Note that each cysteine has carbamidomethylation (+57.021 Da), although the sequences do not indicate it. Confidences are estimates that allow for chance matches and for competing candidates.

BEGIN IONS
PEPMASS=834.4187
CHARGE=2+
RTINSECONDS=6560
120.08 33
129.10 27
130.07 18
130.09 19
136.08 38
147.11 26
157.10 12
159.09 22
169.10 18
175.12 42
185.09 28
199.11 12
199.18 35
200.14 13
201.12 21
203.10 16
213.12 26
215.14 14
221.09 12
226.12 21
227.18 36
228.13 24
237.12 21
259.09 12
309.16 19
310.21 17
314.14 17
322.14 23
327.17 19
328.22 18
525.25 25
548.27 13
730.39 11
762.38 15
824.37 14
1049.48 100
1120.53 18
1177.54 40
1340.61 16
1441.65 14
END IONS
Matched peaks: y(1) 175.12, y(4) 548.27, y(6) 824.37, y(8) 1049.48, y(8)^2+ 525.25, y(9) 1120.53, y(10) 1177.54, y(11) 1340.61, y(12) 1441.65, b(2) 227.18, b(3) 328.22, b(3)-H2O 310.21, a(2) 199.18, int. AP 169.10, int. LT 215.14, int. YG 221.09, int. PQ 226.12, int. TYG 322.14, immonium F 120.08, immonium Y 136.08
Interpretation: LLTYGAPQFENCVR
Estimated confidence: high, 99%
Next best: none in contention
Formula: C74H114N20O22S; Theoretical neutral mass: 1666.8137 Da; Precursor error: +5.5 ppm; Explained intensity: 59%; Bonds covered: 8 of 13; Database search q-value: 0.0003; Stretches of unproven order: P7-Q8, F9-E10, N11-V13

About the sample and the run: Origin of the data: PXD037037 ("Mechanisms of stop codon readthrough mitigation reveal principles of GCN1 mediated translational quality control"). The study covers Caenorhabditis elegans and Homo sapiens. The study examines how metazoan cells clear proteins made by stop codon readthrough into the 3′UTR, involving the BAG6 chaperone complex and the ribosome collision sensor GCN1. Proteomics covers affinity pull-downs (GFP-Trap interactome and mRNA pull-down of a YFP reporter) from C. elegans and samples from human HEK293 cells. The digestion used trypsin. Instrument: Q Exactive HF (fragmentation by HCD).